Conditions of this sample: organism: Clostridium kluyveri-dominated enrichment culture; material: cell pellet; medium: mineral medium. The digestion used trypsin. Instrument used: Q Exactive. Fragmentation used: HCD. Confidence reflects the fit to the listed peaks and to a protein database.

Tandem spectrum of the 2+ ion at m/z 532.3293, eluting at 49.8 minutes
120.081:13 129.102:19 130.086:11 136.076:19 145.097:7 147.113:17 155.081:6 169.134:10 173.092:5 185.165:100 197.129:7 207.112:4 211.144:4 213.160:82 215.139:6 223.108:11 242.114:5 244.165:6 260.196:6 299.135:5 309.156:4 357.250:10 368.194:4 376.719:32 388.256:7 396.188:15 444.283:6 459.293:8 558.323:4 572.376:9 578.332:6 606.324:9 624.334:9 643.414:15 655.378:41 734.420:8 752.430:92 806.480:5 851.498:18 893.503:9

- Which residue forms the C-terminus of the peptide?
  Residue: lysine (K).

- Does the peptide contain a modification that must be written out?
  No reportable modification.

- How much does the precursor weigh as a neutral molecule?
  Neutral mass: 1062.644 Da; formula: (m/z − 1.00728) × 2.

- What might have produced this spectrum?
  LVVPPNSPIK (very strong)

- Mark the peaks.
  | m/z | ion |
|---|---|
| 185.165 | a2 |
| 752.430 | y7 |
| 213.160 | b2 |
| 655.378 | y6 |
| 376.719 | y7^2+ |
| 129.102 | y1-18 |
| 851.498 | y8 |
| 147.113 | y1 |
| 396.188 | PPNS internal |
| 130.086 | y1-17 |
| 169.134 | VP-28 internal |
| 357.250 | y3 |
| 606.324 | PPNSPI internal |
| 734.420 | y7-18 |
| 197.129 | VP internal |
| 260.196 | y2 |
| 444.283 | y4 |
| 299.135 | PNS internal |
| 558.323 | y5 |
| 309.156 | PPN internal |
| 211.144 | PI internal |

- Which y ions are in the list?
  y1, y2, y3, y4, y5, y6, y7 and y8.

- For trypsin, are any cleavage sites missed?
  None present.